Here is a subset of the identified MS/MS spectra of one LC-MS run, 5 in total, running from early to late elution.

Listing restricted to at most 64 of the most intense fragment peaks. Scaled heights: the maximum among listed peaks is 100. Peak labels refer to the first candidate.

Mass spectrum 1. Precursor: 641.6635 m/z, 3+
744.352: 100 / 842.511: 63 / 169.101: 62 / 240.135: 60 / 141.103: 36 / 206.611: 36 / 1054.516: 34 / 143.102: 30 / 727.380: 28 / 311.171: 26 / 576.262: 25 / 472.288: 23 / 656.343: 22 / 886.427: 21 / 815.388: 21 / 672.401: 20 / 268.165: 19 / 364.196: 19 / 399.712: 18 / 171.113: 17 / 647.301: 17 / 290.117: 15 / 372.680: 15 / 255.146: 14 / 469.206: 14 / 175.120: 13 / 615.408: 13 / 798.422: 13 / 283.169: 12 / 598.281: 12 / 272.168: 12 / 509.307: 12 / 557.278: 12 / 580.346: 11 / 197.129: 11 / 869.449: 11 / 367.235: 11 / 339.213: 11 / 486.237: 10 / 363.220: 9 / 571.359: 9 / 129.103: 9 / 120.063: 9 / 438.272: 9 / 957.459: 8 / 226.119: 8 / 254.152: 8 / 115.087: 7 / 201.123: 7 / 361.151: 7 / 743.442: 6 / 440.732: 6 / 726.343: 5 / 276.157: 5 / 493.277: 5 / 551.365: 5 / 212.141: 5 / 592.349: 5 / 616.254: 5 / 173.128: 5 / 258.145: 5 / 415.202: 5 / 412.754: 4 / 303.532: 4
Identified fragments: [(276.157, "y2 +EK"), (576.262, "y6"), (647.301, "y7 +A"), (744.352, "y8 +P"), (372.680, "y8++"), (815.388, "y9 +A"), (886.427, "y10 +A"), (957.459, "y11 +A"), (1054.516, "y12 +P"), (290.117, "b3 +AAM(ox)"), (486.237, "b5 +PV"), (557.278, "b6 +A"), (656.343, "b7 +V"), (727.380, "b8 +A"), (798.422, "b9 +A"), (869.449, "b10 +A"), (129.103, "y1-H2O"), (258.145, "y2-H2O"), (726.343, "y8-H2O"), (226.119, "b3-CH4SO"), (493.277, "b6-CH4SO"), (592.349, "b7-CH4SO"), (115.087, "a2"), (240.135, "int(AAP)"), (268.165, "int(PVA)"), (311.171, "int(AAAP)"), (367.235, "int(PVAV)"), (415.202, "int(AM(ox)PV)"), (438.272, "int(PVAVA)"), (469.206, "int(PAGGGE)"), (509.307, "int(PVAVAA)")]
Potential peptides:
1) AAM(ox)PVAVAAAPAAAPAGGGEEK (prob. 0.99)
Formula: C82H135N23O28S; Error: +6.2 ppm

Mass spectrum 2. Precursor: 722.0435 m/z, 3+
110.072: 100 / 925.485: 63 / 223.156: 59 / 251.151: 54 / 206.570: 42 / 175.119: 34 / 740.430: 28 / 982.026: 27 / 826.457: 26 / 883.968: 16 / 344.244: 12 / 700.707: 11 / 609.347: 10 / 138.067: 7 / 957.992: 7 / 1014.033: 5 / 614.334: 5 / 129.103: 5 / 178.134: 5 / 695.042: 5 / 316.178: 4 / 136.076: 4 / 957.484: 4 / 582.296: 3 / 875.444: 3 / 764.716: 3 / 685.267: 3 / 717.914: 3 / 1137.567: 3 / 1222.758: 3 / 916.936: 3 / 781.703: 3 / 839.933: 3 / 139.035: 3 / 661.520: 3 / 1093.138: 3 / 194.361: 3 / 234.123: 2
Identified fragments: [(175.119, "y1 +R"), (609.347, "y5"), (740.430, "y12++"), (826.457, "y14++ +GD"), (883.968, "y15++ +D"), (957.484, "y16++ +M(ox)"), (1014.033, "y17++ +L"), (251.151, "b2 +HL"), (685.267, "b6"), (925.485, "y16-CH4SO++"), (982.026, "y17-CH4SO++"), (223.156, "a2"), (700.707, "parent-CH4SO+++"), (110.072, "imm H"), (957.992, "y16++ M+1")]
Potential peptides:
1) HLM(ox)DGDIVLFNRQPSLHR (prob. 0.90)
Formula: C94H150N30O27S; Error: +3.7 ppm

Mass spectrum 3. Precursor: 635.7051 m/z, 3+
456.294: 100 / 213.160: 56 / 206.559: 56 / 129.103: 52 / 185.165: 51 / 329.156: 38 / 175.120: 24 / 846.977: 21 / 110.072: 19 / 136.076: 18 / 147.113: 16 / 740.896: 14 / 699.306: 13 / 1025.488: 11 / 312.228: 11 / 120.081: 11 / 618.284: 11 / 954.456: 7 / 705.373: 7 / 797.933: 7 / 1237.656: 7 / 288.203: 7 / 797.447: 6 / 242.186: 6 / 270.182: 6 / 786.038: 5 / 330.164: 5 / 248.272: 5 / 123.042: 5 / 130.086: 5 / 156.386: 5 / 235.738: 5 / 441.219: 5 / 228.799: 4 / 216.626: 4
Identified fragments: [(175.120, "y1 +R"), (288.203, "y2 +L"), (456.294, "y4 +PA"), (1237.656, "y11"), (705.373, "y13++ +AT"), (740.896, "y14++ +A"), (797.447, "y15++ +I"), (846.977, "y16++ +V"), (213.160, "b2 +VI"), (312.228, "b3 +V"), (185.165, "a2")]
Potential peptides:
1) VIVIAATNRPDAIDPALR (prob. 0.90)
Formula: C84H145N25O25; Error: +4.8 ppm

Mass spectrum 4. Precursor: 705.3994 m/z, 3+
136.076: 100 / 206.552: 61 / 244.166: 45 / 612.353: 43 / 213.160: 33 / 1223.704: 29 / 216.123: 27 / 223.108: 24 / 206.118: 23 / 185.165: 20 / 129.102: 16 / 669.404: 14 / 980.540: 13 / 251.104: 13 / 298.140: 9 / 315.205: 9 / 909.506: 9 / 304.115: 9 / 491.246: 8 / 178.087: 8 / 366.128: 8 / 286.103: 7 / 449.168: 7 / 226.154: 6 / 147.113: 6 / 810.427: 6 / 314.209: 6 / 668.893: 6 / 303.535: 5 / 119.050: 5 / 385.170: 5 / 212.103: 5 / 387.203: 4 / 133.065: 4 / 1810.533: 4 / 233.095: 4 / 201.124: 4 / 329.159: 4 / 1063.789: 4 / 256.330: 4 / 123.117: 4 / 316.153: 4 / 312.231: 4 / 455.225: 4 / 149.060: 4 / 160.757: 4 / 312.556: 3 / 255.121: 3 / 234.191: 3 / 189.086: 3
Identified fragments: [(147.113, "y1 +K"), (244.166, "y2 +P"), (315.205, "y3 +A"), (1223.704, "y11"), (612.353, "y11++"), (668.893, "y12++ +I"), (251.104, "b2 +YS"), (366.128, "b3 +D"), (129.102, "y1-H2O"), (226.154, "y2-H2O"), (233.095, "b2-H2O"), (449.168, "b4-H2O"), (223.108, "a2"), (185.165, "int(VI-CO)"), (201.124, "int(TV)"), (212.103, "int(PN)"), (213.160, "int(VI)"), (286.103, "int(SDT-H2O)"), (298.140, "int(DTV-H2O)"), (304.115, "int(SDT)"), (312.231, "int(VIV)"), (314.209, "int(TVI)"), (316.153, "int(DTV)"), (455.225, "int(PNDK)"), (136.076, "imm Y")]
Potential peptides:
1) YSDTVIVIPNDKLLEVAPK (prob. 0.90)
Formula: C97H160N22O30; Error: +4.4 ppm

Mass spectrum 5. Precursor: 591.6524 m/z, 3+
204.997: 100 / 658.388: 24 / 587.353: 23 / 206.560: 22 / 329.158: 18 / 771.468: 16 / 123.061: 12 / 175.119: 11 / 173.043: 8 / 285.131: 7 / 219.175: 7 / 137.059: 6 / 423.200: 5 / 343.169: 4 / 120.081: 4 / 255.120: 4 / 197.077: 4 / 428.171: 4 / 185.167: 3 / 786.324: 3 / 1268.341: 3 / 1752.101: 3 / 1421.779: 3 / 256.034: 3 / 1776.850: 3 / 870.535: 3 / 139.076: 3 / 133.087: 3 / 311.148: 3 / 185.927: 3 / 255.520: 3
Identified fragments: [(175.119, "y1 +R"), (587.353, "y5"), (658.388, "y6 +A"), (771.468, "y7 +I"), (870.535, "y8 +V"), (786.324, "b9-H2O")]
Potential peptides:
1) EAGDGTTTAVVIAGELLR (prob. 0.90)
Formula: C75H129N21O28; Error: +2.1 ppm

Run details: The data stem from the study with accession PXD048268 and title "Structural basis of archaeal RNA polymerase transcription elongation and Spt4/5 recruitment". The material is from Pyrococcus furiosus. Structure-function study of archaeal RNA polymerase and Spt4/5 in Pyrococcus furiosus. Affinity purification-mass spectrometry compared His-tagged RNA polymerase (rpoD-tagged strain) pulldowns with a His-tag-only control strain to identify interacting proteins, four replicates each. The sample: material: His-tag affinity eluate from cell lysate; genotype: His-tagged rpoD (RNA polymerase subunit D); treatment: pulldown bait: His-tagged RNA polymerase; time: 12 hours growth; medium: half-strength SME with yeast extract, peptone, pyruvate; setting: 95 °C, anaerobic. Digestion enzyme: trypsin. The spectra were recorded on Q Exactive HF.